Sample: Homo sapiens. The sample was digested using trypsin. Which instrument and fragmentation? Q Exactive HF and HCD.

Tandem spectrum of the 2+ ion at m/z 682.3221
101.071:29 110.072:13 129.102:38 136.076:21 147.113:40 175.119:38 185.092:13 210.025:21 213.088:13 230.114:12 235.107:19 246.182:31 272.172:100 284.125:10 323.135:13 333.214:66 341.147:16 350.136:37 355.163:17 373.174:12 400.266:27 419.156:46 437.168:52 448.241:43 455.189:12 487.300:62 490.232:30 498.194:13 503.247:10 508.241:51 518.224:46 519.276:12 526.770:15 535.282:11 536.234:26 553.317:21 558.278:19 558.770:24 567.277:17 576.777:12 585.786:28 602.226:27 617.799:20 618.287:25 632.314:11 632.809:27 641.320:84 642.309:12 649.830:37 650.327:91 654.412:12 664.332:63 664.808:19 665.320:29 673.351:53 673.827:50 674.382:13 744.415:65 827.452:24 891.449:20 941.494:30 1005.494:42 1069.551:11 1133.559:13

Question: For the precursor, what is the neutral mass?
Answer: In daltons, 1362.630, from (m/z − 1.00728) × 2.

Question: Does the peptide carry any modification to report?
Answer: Yes, the peptide is modified: oxidation on M5.

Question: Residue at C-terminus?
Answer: Arginine [R].

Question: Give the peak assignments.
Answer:
- y1 +R, 175.119
- y2 +P, 272.172
- y3 +K, 400.266
- y4 +S, 487.300
- y6 +AW, 744.415
- y7 +M[Oxidation], 891.449
- y8 +N, 1005.494
- y8^2, 503.247
- y9 +Q, 1133.559
- y9^2, 567.277
- y10^2 +T, 617.799
- y7-CH4SO, 827.452
- y8-CH4SO, 941.494
- y9-CH4SO, 1069.551
- y9-CH4SO^2, 535.282
- y9-H2O^2, 558.278
- y9-NH3^2, 558.770
- b2-H2O, 213.088
- b3-H2O, 341.147
- b4-H2O, 455.189
- b5-H2O, 602.226
- prec-CH4SO^2, 650.327
- immonium Q, 101.071

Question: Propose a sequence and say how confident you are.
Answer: ETQNM[Oxidation]AWSKPR
Confidence in the match: confident, 99%

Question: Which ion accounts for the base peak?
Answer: It is y2 at m/z 272.172: the last 2 residues (PR), charge 1+.

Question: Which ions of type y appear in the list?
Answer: y1, y2, y3, y4, y6, y7, y8, y9 and y10.

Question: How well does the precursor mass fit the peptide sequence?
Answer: Theory gives m/z 682.3248; the error is then -3.9 ppm.